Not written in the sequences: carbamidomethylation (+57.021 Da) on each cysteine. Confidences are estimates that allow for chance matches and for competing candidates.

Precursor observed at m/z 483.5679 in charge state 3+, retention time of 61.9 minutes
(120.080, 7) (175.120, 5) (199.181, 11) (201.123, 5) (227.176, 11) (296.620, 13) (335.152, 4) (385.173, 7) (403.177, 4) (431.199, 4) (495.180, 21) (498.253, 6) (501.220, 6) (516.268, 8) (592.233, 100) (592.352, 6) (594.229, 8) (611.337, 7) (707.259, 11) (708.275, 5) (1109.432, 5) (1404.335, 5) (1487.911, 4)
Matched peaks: {"175.12": "y1", "335.15": "y2", "495.18": "y3", "592.23": "y4", "296.62": "y4(2+)", "707.26": "y5", "1109.43": "y9", "227.18": "b2", "611.34": "b6-H2O", "199.18": "a2", "201.12": "internal-IS"}
Rank 1: ILISDSLDPCCR 99%
Mods: only the fixed ones
Calculated monoisotopic mass: 1447.6799 Da
Precursor mass error: +1.3 ppm
Bonds covered: 7 of 11
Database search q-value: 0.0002
From protein: D-3-phosphoglycerate dehydrogenase (Phgdh, O08651)
Organism: Rattus norvegicus
Observed mass: 1447.682 Da
Residues the ladder does not order: S4-L7

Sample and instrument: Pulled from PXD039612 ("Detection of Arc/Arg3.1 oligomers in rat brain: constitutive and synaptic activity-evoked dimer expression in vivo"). Sample source (organism): Rattus norvegicus. Protease: trypsin. The spectra come from Orbitrap Exploris 480, and fragmentation was by HCD.